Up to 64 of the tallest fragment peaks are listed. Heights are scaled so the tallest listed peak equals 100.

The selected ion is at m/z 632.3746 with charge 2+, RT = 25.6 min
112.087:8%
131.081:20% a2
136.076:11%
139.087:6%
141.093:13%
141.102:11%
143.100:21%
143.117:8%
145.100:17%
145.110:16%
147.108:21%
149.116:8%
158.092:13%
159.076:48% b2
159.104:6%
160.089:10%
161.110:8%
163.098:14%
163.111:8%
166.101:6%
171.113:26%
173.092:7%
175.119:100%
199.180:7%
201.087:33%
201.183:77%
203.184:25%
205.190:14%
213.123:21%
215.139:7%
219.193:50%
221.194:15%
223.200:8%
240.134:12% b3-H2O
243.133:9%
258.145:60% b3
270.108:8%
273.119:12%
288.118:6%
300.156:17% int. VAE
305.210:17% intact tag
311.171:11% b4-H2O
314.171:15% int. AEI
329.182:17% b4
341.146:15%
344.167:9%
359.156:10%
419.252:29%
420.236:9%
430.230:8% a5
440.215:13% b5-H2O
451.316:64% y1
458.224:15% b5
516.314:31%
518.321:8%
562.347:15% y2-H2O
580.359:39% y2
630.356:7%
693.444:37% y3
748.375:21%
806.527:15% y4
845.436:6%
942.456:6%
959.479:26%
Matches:
#1 SAVAEILEK(itraq8) (confident)
Chemical formula: C49[13C]7H98N13[15N]O18
Precursor mass error: -3.3 ppm
Intensity explained: 34%
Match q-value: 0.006
Organism: Microcystis aeruginosa
Order taken from the database: S1-A2

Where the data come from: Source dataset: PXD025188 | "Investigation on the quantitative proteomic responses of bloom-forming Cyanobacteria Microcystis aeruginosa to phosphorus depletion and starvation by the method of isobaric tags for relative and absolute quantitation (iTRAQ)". Sample species: Microcystis aeruginosa. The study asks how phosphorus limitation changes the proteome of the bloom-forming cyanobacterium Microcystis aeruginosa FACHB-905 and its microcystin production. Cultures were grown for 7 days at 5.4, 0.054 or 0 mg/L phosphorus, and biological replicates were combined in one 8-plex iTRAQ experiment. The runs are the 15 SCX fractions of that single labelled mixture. The sample: strain: FACHB-905; material: cells; medium: BG-11 with varied phosphorus; time: 7 days; mixed conditions: phosphorus 5.4 mg/L (2 replicates), 0.054 mg/L (3 replicates), 0 mg/L (3 replicates); fraction: SCX fraction 6. Digestion enzyme: trypsin. How were the spectra acquired? On Q Exactive HF, using HCD.